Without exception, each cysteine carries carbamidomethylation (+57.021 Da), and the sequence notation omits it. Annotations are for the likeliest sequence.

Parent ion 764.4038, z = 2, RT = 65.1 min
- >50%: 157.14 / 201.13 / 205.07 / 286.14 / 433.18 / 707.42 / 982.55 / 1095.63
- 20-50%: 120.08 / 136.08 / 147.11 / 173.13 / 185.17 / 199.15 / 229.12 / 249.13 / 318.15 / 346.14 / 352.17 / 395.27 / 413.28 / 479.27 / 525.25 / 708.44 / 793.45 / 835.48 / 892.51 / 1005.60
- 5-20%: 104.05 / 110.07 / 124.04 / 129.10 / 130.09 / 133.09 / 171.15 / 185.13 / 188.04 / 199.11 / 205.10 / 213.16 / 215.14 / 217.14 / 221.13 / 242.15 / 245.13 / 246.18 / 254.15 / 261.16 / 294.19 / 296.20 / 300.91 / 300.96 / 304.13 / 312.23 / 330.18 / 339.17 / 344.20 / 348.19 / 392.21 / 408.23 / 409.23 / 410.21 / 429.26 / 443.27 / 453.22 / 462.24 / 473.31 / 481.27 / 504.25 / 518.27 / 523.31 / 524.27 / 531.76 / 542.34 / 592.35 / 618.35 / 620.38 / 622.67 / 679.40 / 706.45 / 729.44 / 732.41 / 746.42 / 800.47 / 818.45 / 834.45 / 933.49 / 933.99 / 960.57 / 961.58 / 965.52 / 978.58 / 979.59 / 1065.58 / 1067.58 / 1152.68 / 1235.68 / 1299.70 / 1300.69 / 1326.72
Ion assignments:
ion	m/z
y1	147.11
y2	246.18
y4	473.31
y5	620.38
y6	707.42
y7	835.48
y8	982.55
y9	1095.63
y11	1299.70
b2	229.12
b3	286.14
b4	433.18
y1-H2O	129.10
y1-NH3	130.09
y7-NH3	818.45
y7-H2O^2	409.23
y8-NH3	965.52
a2	201.13
prec-CH4SO^2	732.41
IGM(ox) internal	318.15
SFNL internal	462.24
Imm-M	104.05
Imm-F	120.08
Proposed peptide: DIGM(ox)IFQSFNLVK (probable, 90%)
Elemental formula: C70H110N16O20S; Error: +8.3 ppm; Matched intensity: 38%; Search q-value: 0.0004; Protein: Phosphonate ABC transporter ATP-binding protein (phnC, A0AAW9JV11); Location: 90-102; Organism: Carnobacterium maltaromaticum

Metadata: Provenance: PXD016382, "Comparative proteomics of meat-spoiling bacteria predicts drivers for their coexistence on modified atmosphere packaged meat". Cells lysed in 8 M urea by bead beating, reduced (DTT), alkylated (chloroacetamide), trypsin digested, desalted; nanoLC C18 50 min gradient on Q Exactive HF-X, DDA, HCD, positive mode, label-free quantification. Peptides were produced with trypsin as the protease. Fragment spectra were generated by HCD and measured on Q Exactive HF-X.